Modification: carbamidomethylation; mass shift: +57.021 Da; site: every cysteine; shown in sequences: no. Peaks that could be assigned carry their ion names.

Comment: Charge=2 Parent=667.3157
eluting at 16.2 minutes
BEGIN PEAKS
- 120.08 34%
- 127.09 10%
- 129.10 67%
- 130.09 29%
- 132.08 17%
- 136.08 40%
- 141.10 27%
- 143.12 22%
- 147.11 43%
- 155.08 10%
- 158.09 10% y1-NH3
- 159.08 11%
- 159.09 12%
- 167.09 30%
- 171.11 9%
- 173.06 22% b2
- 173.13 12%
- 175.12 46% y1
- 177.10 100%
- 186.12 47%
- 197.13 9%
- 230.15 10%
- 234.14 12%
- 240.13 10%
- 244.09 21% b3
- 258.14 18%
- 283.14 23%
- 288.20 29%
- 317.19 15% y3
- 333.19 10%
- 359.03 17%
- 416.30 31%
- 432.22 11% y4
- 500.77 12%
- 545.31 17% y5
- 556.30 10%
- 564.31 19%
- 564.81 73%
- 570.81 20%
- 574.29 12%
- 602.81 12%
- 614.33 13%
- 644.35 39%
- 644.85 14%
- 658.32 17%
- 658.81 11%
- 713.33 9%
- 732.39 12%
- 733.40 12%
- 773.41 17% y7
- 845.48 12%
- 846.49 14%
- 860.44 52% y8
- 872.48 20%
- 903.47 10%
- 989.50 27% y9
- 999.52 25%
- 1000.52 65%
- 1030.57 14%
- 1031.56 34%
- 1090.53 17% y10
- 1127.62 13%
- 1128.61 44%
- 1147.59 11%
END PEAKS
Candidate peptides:
1. DGATESEVIDAAR: 99%
Modifications: none; Molecular formula: C53H88N16O24; Mass error: +0.8 ppm; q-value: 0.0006; Neutral mass: 1332.617 Da

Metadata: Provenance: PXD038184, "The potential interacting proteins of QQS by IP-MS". The sample was obtained from Arabidopsis thaliana. Sample conditions: material: anthers; time: flower stage 12-15; extract: immunoprecipitate. Proteins were cut into peptides with trypsin. Fragmentation by HCD; spectra measured on LTQ.